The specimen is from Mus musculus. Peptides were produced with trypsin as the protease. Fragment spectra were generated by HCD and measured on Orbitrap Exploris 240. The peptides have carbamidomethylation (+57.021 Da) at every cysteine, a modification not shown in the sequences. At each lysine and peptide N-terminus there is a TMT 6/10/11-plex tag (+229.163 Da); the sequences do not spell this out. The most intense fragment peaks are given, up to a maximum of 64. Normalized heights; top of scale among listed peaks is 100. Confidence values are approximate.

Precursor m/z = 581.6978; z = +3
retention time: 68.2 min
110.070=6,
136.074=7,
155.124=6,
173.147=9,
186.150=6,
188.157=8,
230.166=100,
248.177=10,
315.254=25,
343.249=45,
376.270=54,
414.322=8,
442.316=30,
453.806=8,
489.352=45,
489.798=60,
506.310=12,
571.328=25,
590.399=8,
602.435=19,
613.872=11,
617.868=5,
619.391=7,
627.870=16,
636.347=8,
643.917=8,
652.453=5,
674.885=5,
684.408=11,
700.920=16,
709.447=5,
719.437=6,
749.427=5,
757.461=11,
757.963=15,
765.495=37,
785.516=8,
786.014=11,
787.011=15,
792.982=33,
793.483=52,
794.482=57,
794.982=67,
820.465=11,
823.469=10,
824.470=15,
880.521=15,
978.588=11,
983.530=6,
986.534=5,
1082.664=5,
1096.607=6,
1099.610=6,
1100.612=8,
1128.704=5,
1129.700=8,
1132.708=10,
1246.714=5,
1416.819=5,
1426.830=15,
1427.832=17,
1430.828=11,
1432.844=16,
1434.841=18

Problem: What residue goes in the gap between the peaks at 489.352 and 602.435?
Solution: The interval measures 113.083 and matches leucine or isoleucine (L/I), residue mass 113.084.

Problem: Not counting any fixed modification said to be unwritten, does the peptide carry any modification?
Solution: No reportable modification.

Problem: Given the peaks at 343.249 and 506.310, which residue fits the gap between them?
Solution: The spacing comes out at 163.061. That corresponds to tyrosine (Y), residue mass 163.063.

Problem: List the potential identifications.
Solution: LYKDYLLK, 99%

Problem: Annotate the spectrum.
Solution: 376.270 [y(1)] | 489.352 [y(2)] | 602.435 [y(3)] | 765.495 [y(4)] | 880.521 [y(5)] | 619.391 [y(6)^2] | 700.920 [y(7)^2] | 343.249 [b(1)] | 506.310 [b(2)] | 978.588 [b(4)] | 489.798 [b(4)^2] | 571.328 [b(5)^2] | 627.870 [b(6)^2] | 684.408 [b(7)^2] | 315.254 [a(1)] | 636.347 [int YKD] | 749.427 [int KDYL] | 136.074 [imm Y] | 230.166 [cleaved tag]

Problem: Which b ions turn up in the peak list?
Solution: b1, b2, b4, b5, b6 and b7.

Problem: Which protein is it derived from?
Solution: Metabotropic glutamate receptor 3 (Grm3, Q9QYS2), residues 430 to 437.